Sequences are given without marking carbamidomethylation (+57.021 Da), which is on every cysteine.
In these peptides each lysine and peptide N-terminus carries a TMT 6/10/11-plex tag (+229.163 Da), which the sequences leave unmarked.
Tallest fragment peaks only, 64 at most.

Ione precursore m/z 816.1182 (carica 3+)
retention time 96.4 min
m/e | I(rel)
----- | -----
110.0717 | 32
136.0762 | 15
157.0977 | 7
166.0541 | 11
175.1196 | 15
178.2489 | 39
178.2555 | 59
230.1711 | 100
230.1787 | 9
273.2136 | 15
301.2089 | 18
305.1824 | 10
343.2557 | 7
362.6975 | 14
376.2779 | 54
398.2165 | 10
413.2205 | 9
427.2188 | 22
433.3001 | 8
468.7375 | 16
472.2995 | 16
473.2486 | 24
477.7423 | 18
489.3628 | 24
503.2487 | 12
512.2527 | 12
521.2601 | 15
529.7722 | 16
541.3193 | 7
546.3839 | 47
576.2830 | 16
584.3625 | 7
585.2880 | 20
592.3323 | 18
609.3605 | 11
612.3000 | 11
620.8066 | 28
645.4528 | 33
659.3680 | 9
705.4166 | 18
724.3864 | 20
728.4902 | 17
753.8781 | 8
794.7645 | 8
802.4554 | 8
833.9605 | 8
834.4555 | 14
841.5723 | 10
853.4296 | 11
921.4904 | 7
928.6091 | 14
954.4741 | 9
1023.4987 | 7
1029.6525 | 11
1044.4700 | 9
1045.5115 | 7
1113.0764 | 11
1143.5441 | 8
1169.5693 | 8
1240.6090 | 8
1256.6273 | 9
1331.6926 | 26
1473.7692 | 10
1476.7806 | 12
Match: ELHDETSQALTSLM[Oxidation]VGLK (0.98)
PTMs: oxidation on M14 | Formula: C100[13C]8H182N24[15N]2O35S | Theoretical neutral mass: 2445.3191 Da | Error: +5.6 ppm | Intensity explained: 57% | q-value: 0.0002 | Measured neutral mass: 2445.333 Da | Order taken from the database: E1-L2, L10-M14
Ions assigned:
y1: 376.2779
y2: 489.3628
y3: 546.3839
y4: 645.4528
b2: 472.2995
b3: 609.3605
b3++: 305.1824
b4: 724.3864
b4++: 362.6975
b5: 853.4296
b5++: 427.2188
b6: 954.4741
b6++: 477.7423
b7++: 521.2601
b8: 1169.5693
b8++: 585.2880
b9: 1240.6090
b9++: 620.8066
y5-CH4SO: 728.4902
y6-CH4SO: 841.5723
y7-CH4SO: 928.6091
y8-CH4SO: 1029.6525
b6-H2O++: 468.7375
b7-H2O: 1023.4987
b7-H2O++: 512.2527
b8-H2O++: 576.2830
b9-NH3++: 612.3000
internal VG: 157.0977
imm. H: 110.0717
intact tag: 230.1711

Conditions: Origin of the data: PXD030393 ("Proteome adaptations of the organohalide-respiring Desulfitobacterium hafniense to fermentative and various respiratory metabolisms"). The sample was sourced from Desulfitobacterium hafniense DCB-2. Experimental condition: strain: DCB-2; material: cells; extract: OFF-Gel peptide fraction; fraction: 02. Digestion of the proteins employed trypsin. Measured on Orbitrap Fusion Lumos (HCD).